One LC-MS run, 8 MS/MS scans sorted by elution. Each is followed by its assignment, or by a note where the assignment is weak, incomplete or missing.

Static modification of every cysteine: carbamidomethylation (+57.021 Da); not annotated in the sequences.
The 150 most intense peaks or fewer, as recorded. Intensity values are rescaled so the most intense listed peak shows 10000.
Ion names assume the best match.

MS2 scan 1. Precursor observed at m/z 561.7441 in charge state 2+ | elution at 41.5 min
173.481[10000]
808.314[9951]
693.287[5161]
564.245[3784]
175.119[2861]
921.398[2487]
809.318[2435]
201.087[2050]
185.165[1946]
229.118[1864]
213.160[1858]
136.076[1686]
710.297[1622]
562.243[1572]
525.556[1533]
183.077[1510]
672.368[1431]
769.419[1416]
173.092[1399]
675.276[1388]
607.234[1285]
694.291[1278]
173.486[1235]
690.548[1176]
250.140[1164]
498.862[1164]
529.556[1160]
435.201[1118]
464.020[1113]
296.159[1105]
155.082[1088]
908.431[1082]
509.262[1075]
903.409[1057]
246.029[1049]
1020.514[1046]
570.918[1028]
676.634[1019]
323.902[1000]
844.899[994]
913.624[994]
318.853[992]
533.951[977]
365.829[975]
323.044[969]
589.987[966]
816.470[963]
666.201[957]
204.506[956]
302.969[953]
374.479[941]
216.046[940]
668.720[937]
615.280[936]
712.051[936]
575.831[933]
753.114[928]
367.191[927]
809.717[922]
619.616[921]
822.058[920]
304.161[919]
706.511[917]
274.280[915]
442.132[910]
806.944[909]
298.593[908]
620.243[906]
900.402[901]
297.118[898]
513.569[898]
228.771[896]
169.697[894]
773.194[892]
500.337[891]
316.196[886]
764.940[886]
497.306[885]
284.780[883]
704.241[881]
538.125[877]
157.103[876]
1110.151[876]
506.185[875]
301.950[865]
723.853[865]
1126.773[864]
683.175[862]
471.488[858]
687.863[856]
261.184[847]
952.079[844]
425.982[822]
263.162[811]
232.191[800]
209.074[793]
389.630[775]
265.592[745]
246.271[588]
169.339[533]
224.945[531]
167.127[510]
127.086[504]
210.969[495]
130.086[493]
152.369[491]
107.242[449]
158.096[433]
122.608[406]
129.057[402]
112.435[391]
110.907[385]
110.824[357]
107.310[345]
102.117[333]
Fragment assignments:
175.119  y1
304.161  y2
435.201  y3
564.245  y4
693.287  y5
808.314  y6
921.398  y7
201.087  b2
675.276  y5-H2O
183.077  b2-H2O
296.159  b3-H2O
173.092  a2
694.291  y5 M+1
809.318  y6 M+1
Possible sequences: {"EAIDEEMER at M+1": "99%"}
Mods: none
Bond coverage: 7 of 8
Protein match: pyruvate dehydrogenase (acetyl-transferring) (CHLRE_03g194200v5, A0A2K3DYL5)
Residues: 51-59
Neutral mass: 1121.474 Da (M+1 peak)
Order taken from the database: E1-A2

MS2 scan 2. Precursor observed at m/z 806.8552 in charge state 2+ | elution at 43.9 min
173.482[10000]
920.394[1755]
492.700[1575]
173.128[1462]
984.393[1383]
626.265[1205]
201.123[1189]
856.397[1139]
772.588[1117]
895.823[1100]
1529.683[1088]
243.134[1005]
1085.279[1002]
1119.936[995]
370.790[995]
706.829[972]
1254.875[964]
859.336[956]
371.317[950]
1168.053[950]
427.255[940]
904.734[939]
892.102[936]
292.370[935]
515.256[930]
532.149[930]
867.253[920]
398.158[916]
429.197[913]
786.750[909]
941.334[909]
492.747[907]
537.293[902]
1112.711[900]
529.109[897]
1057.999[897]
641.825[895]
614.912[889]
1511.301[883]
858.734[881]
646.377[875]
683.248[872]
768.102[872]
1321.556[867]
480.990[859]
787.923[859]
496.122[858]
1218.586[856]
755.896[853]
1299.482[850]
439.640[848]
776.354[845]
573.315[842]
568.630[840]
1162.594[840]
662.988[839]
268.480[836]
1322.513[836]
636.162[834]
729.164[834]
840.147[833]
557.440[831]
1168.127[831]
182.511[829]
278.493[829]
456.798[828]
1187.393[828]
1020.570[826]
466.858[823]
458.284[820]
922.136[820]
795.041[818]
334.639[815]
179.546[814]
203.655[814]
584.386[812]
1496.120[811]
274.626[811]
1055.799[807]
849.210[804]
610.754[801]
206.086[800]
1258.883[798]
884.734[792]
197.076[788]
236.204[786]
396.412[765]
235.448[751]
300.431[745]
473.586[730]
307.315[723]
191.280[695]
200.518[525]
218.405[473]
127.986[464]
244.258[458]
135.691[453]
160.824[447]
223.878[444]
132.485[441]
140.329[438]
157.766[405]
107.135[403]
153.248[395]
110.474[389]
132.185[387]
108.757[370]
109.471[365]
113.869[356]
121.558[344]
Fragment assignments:
626.265  y5
984.393  y8
492.700  y8²⁺
201.123  b2
920.394  y8-CH4SO
173.128  a2
Possible sequences: {"SIIEADPNM(ox)ANMM(diox)K": "15%", "SIIEADPNM(ox)ANM(diox)MK": "15%"}
Neutral mass: 1611.696 Da

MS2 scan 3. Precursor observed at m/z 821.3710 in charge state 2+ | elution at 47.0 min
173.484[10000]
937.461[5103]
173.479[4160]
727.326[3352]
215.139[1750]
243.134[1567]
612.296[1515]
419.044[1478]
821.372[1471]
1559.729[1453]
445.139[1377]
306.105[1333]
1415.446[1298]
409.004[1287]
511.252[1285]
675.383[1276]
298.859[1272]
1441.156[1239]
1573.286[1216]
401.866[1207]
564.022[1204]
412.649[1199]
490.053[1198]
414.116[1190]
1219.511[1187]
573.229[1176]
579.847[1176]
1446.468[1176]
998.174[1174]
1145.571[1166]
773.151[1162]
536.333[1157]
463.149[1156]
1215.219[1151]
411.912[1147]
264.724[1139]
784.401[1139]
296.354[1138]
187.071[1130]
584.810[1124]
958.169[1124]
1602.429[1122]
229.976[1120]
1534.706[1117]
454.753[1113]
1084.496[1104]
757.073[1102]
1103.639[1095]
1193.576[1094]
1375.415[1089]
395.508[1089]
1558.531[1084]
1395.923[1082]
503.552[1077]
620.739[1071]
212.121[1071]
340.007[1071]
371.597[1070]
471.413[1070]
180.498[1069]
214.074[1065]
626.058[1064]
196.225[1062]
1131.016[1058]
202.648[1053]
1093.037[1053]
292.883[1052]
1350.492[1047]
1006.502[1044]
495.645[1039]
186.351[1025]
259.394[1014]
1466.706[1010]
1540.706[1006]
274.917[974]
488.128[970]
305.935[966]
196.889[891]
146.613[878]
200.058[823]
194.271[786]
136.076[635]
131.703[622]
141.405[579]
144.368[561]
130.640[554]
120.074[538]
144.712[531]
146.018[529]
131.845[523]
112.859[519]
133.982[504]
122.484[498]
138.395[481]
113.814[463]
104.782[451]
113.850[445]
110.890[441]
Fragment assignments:
511.252  y4
612.296  y5
727.326  y6
937.461  y8
1084.496  y9
243.134  b2
215.139  a2
821.372  parent²⁺
136.076  imm. Y
Possible sequences: {"LEEGEM(ox)PLN(deam)TYSNK": "80%"}
Neutral mass: 1640.727 Da

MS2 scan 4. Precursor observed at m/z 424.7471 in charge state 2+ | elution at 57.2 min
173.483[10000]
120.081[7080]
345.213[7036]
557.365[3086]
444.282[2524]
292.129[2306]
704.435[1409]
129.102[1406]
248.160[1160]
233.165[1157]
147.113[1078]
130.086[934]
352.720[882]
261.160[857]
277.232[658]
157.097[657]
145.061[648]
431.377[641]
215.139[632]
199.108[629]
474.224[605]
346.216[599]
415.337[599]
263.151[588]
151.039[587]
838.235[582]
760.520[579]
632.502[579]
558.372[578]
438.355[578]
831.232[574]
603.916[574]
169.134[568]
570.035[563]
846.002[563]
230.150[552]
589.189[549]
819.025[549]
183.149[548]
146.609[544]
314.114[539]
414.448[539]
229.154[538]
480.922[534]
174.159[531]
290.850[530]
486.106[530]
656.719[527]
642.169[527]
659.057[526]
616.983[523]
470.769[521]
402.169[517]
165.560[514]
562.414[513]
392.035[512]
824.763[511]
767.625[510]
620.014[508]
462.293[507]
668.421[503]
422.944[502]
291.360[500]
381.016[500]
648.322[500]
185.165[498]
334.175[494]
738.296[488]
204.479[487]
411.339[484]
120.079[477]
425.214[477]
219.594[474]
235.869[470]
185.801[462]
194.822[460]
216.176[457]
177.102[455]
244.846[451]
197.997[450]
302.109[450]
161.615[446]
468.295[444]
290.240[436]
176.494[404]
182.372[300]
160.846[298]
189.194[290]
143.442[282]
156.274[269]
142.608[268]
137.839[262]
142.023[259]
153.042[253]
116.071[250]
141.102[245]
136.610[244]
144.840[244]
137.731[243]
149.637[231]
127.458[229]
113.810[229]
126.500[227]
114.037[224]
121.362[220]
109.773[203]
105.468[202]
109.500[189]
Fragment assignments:
147.113  y1
248.160  y2
345.213  y3
444.282  y4
557.365  y5
704.435  y6
352.720  y6²⁺
145.061  b2
292.129  b3
129.102  y1-H2O
130.086  y1-NH3
230.150  y2-H2O
120.081  imm. F
346.216  y3 M+1
558.372  y5 M+1
Possible sequences: {"SGFIVPTK": "99%"}
Mods: none
Bond coverage: 6 of 7
Protein match: Glutamate-1-semialdehyde 2,1-aminomutase, chloroplastic (GSA, Q39566)
Residues: 248-255
Neutral mass: 847.480 Da
Peptide ends: one end was not made by the enzyme
Order taken from the database: S1-G2

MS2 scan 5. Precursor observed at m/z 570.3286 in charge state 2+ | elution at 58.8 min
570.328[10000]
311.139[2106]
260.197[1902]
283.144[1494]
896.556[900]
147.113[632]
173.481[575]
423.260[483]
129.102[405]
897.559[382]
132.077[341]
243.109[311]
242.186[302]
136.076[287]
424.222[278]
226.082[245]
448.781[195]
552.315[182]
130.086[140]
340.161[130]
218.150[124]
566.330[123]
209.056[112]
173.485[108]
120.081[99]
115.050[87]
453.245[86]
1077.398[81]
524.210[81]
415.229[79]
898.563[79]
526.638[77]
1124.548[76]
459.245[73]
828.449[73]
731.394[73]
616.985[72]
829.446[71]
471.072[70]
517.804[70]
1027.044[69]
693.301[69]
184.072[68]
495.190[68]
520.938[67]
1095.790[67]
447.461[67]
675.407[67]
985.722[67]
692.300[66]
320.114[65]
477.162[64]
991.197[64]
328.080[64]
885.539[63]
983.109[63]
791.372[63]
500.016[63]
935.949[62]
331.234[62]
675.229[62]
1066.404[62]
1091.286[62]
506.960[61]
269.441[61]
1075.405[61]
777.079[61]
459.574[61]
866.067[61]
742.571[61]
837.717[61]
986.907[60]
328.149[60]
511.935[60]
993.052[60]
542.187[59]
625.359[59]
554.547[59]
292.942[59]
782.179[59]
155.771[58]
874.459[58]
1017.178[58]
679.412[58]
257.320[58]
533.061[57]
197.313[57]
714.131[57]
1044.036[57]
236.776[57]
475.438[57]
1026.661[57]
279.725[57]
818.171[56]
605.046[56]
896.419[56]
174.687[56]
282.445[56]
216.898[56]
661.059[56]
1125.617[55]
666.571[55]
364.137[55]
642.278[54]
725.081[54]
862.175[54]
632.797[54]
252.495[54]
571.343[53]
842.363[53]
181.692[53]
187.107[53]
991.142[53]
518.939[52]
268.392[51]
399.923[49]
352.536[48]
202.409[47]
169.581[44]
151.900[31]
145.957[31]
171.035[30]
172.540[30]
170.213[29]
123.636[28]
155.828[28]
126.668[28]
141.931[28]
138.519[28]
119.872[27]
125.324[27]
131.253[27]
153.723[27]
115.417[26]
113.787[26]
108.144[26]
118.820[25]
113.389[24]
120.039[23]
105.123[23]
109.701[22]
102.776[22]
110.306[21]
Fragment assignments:
147.113  y1
218.150  y2
331.234  y3
896.556  y8
448.781  y8²⁺
243.109  b2
340.161  b3
129.102  y1-H2O
130.086  y1-NH3
226.082  b2-NH3
897.559  y8 M+1
898.563  y8 M+2
Possible sequences: {"NQPNQLLLAK at M+1": "90%"}
Mods: none
Bond coverage: 5 of 9
Protein match: Vacuolar protein 8 (CHLRE_01g032000v5, A0A2K3E6S2)
Residues: 215-224
Neutral mass: 1138.643 Da (M+1 peak)
Order taken from the database: N1-Q2, N4-L7

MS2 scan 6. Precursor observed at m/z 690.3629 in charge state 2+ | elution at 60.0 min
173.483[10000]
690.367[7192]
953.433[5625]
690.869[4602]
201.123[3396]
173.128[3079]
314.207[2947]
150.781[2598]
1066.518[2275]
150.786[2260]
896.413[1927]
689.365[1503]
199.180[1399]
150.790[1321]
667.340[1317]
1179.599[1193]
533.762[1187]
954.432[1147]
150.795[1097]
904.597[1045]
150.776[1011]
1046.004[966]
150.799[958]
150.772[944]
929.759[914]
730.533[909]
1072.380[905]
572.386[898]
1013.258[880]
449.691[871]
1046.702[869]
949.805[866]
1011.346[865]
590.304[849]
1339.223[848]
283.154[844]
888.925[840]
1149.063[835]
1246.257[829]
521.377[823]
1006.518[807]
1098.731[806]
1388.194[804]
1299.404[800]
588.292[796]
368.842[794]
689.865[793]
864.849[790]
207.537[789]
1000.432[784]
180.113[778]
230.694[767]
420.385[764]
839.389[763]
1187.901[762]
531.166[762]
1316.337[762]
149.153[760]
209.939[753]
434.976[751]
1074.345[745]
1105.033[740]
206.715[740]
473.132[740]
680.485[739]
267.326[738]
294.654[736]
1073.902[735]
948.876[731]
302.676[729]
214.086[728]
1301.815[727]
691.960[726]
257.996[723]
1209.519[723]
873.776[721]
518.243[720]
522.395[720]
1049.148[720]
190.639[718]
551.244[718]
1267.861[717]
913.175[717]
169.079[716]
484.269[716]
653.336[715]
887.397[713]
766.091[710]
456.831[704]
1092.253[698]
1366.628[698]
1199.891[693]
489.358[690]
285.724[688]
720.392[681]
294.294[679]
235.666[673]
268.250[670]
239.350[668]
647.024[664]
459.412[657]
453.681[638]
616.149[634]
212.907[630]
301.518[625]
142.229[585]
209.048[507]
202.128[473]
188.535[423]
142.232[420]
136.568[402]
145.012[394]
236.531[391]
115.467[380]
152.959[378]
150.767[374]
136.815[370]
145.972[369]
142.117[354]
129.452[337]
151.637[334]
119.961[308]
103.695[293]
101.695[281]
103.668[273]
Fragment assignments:
667.340  y7
839.389  y9
896.413  y10
953.433  y11
1066.518  y12
533.762  y12²⁺
1179.599  y13
590.304  y13²⁺
201.123  b2
314.207  b3
173.128  a2
202.128  b2 M+1
954.432  y11 M+1
Possible sequences: {"TVILGGGN(deam)ASGYAAK": "85%"}
Mods: deamidation on N8
Bond coverage: 6 of 14
Protein match: monodehydroascorbate reductase (NADH) (CHLRE_17g712100v5, A0A2K3CPN0)
Residues: 7-21
Neutral mass: 1378.711 Da
Order taken from the database: T1-V2, G7-N8, A9-K15

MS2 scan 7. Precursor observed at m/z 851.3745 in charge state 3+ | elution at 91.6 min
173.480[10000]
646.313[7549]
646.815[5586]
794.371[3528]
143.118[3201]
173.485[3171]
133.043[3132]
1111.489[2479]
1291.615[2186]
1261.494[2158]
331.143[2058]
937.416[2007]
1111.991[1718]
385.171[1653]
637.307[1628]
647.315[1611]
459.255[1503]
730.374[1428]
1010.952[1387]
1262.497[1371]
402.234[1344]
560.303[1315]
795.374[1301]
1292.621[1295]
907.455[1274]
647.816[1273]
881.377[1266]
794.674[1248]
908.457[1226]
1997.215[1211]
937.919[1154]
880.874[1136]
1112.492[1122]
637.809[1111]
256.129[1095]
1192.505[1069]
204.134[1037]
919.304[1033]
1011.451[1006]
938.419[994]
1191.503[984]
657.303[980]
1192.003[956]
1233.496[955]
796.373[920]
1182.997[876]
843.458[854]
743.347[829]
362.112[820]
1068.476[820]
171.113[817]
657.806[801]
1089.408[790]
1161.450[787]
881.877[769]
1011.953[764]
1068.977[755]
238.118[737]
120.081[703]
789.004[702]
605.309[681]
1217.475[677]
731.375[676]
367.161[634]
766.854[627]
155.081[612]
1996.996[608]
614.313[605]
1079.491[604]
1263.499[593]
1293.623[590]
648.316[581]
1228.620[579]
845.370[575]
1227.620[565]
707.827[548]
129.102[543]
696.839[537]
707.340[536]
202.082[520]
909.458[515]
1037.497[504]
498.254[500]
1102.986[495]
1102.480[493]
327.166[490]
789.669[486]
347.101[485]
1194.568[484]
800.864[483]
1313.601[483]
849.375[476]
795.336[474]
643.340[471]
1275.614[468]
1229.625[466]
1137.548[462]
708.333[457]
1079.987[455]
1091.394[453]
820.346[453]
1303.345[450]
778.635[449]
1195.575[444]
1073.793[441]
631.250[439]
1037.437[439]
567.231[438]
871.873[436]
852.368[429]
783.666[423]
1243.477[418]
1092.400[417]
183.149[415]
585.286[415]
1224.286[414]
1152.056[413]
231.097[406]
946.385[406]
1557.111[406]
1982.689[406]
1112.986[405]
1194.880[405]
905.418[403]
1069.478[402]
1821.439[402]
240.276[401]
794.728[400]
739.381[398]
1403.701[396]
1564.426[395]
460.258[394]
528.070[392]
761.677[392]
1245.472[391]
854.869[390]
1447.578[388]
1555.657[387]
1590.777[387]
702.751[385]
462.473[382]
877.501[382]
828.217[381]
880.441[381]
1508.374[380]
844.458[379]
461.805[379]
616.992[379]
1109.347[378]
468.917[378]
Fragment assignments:
204.134  y2
402.234  y4
459.255  y5
560.303  y6
707.340  y7
794.371  y8
907.455  y9
1137.548  y11
1194.568  y12
1291.615  y13
646.313  y13²⁺
696.839  y14²⁺
800.864  y16²⁺
880.874  y17²⁺
937.416  y18²⁺
1010.952  y19²⁺
1111.489  y21²⁺
1191.503  y22²⁺
794.674  y22³⁺
171.113  b2
331.143  b3
1089.408  b9
1261.494  b11
129.102  y1-H2O
643.340  y7-CH4SO
730.374  y8-CH4SO
843.458  y9-CH4SO
1227.620  y13-CH4SO
614.313  y13-CH4SO²⁺
637.307  y13-H2O²⁺
871.873  y17-H2O²⁺
905.418  y18-CH4SO²⁺
1079.491  y21-CH4SO²⁺
1102.480  y21-H2O²⁺
1182.997  y22-NH3²⁺
1243.477  b11-H2O
143.118  a2
1233.496  a11
845.370  parent-H2O³⁺
155.081  int(PG)
202.082  int(SN)
231.097  int(TE)
238.118  int(TPG-H2O)
256.129  int(TPG)
327.166  int(ATPG)
362.112  int(CSN)
385.171  int(PGTE)
498.254  int(PGTEI)
585.286  int(PGTEIS)
120.081  imm. F
133.043  imm. C(cam)
460.258  y5 M+1
637.809  y13-H2O²⁺ M+1
646.815  y13²⁺ M+1
647.315  y13²⁺ M+2
647.816  y13²⁺ M+3
731.375  y8-CH4SO M+1
844.458  y9-CH4SO M+1
881.377  y17²⁺ M+1
881.877  y17²⁺ M+2
908.457  y9 M+1
909.458  y9 M+2
937.919  y18²⁺ M+1
938.419  y18²⁺ M+2
1011.451  y19²⁺ M+1
1011.953  y19²⁺ M+2
1079.987  y21-CH4SO²⁺ M+1
1102.986  y21-H2O²⁺ M+1
1111.991  y21²⁺ M+1
1112.492  y21²⁺ M+2
1112.986  y21²⁺ M+3
1192.003  y22²⁺ M+1
1192.505  y22²⁺ M+2
1195.575  y12 M+1
1228.620  y13-CH4SO M+1
1229.625  y13-CH4SO M+2
1262.497  b11 M+1
1263.499  b11 M+2
1292.621  y13 M+1
1293.623  y13 M+2
Possible sequences: {"GLCSNFLCDATPGTEISM(ox)TGPTGK + a sodium ion in place of a proton (+21.982 Da) (site open)": "90%"}
Neutral mass: 2551.102 Da

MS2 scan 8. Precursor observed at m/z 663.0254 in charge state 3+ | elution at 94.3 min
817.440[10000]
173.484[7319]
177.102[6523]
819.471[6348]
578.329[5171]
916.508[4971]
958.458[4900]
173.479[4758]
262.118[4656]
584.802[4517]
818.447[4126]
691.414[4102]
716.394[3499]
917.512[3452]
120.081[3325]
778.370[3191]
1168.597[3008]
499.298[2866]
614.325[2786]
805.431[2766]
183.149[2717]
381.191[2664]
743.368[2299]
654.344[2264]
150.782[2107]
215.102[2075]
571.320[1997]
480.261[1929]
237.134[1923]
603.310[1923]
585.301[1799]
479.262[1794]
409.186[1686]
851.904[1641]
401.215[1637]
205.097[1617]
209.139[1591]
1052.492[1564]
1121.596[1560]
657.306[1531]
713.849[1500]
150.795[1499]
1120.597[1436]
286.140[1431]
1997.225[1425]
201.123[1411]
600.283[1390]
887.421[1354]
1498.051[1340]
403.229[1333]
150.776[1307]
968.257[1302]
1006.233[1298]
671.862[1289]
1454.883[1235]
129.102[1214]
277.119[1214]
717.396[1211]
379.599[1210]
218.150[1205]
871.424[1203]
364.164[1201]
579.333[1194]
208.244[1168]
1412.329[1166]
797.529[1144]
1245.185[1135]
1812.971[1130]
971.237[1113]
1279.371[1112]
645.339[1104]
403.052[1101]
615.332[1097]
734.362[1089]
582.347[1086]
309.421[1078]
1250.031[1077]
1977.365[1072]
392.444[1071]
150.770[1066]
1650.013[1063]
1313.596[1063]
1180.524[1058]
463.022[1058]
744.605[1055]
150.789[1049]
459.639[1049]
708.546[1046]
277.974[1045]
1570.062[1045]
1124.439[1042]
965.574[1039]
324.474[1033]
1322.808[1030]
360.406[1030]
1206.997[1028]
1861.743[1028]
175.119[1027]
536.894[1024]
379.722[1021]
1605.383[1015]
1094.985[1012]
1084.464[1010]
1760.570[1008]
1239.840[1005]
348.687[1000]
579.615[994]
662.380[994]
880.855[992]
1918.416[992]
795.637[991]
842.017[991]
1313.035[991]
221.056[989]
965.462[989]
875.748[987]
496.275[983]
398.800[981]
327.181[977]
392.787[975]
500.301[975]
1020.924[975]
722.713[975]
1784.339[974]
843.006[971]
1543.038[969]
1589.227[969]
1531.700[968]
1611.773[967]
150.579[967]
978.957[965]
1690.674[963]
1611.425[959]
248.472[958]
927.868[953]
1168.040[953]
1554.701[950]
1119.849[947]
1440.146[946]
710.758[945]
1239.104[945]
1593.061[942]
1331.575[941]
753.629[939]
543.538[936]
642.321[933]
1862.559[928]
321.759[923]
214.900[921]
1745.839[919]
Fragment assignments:
175.119  y1
499.298  y5
614.325  y6
743.368  y7
871.424  y8
958.458  y9
1168.597  y11
584.802  y11²⁺
237.134  b2
479.262  b4
578.329  b5
691.414  b6
819.471  b7
209.139  a2
500.301  y5 M+1
579.333  b5 M+1
585.301  y11²⁺ M+1
615.332  y6 M+1
Possible sequences: {"HVLEVLQPLSQEN(deam)GGPLR": "99%"}
Mods: deamidation on N13
Bond coverage: 11 of 17
Protein match: Peptidase M20 dimerisation domain-containing protein (CHLRE_02g105500v5, A8I459)
Residues: 44-61
Neutral mass: 1986.054 Da
Order taken from the database: H1-V2, L3-E4, P8-L9, G14-L17

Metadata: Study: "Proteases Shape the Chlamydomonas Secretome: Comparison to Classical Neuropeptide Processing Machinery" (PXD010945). The specimen is from Chlamydomonas reinhardtii. The sample: material: soluble secretome of mating gametes; extract: SDS-PAGE gel slice, tryptic digest. Cleaved with trypsin. Precursors were fragmented using HCD; instrument: Orbitrap Fusion.